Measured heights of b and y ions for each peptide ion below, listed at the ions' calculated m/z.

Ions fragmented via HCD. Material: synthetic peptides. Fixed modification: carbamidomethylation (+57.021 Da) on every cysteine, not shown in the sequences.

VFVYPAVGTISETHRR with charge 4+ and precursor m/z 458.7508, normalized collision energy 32
175.119 12 y(1)+
247.144 20 b(2)+
285.167 3 y(4)++
346.213 20 b(3)+
393.204 13 y(6)++
441.909 6 y(12)+++
449.746 16 y(7)++
500.270 14 y(8)++
509.276 12 b(4)+
528.781 100 y(9)++
529.286 55 y(14)+++
578.315 38 y(10)++
606.329 5 b(5)+
613.834 12 y(11)++
662.360 18 y(12)++
677.366 10 b(6)+
743.892 4 y(13)++
785.401 2 y(6)+

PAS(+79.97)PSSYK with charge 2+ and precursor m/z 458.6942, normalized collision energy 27
147.113 100 y(1)+
169.097 43 b(2)+
310.176 19 y(2)+
336.096 70 b(3)+
397.208 14 y(3)+
581.293 93 y(5)+
748.291 40 y(6)+
819.328 36 y(7)+

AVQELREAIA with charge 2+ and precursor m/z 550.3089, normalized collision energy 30
171.113 39 b(2)+
203.139 21 y(2)+
299.171 14 b(3)+
349.203 4 b(6)++
403.219 3 y(4)+
413.725 27 b(7)++
428.214 6 b(4)+
449.243 20 b(8)++
465.256 8 y(8)++
514.790 3 y(9)++
541.298 4 b(5)+
559.320 15 y(5)+
672.404 26 y(6)+
697.399 5 b(6)+
801.446 51 y(7)+
826.442 22 b(7)+
897.479 100 b(8)+
929.505 75 y(8)+
1010.563 7 b(9)+
1028.573 3 y(9)+

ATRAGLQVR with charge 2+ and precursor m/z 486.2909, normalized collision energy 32
173.092 17 b(2)+
175.119 100 y(1)+
274.187 7 y(2)+
329.193 16 b(3)+
349.701 12 b(7)++
400.248 12 y(7)++
402.246 7 y(3)+
450.772 11 y(8)++
570.336 30 b(6)+
572.352 48 y(5)+
643.389 82 y(6)+
698.394 65 b(7)+
797.463 29 b(8)+

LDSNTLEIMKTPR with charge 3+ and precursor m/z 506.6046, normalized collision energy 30
175.119 20 y(1)+
229.118 36 b(2)+
272.172 13 y(2)+
373.219 30 y(3)+
437.744 7 y(7)++
494.286 13 y(8)++
501.314 13 y(4)+
544.810 29 y(9)++
601.832 18 y(10)++
632.355 32 y(5)+
645.348 99 y(11)++
672.347 3 b(12)++
702.861 100 y(12)++
745.439 37 y(6)+
874.482 44 y(7)+
987.566 17 y(8)+
1088.613 3 y(9)+

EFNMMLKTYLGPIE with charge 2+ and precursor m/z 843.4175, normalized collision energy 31
148.060 21 y(1)+
261.145 24 y(2)+
277.118 32 b(2)+
358.197 98 y(3)+
391.161 93 b(3)+
415.219 100 y(4)+
522.202 35 b(4)+
528.303 23 y(5)+
653.242 27 b(5)+
691.366 12 y(6)+
713.349 5 b(12)++
766.326 21 b(6)+
792.414 6 y(7)+
894.421 4 b(7)+
920.509 60 y(8)+
995.469 28 b(8)+
1033.593 56 y(9)+
1158.532 15 b(9)+
1164.633 44 y(10)+
1271.616 15 b(10)+
1295.674 15 y(11)+
1328.638 27 b(11)+
1409.717 14 y(12)+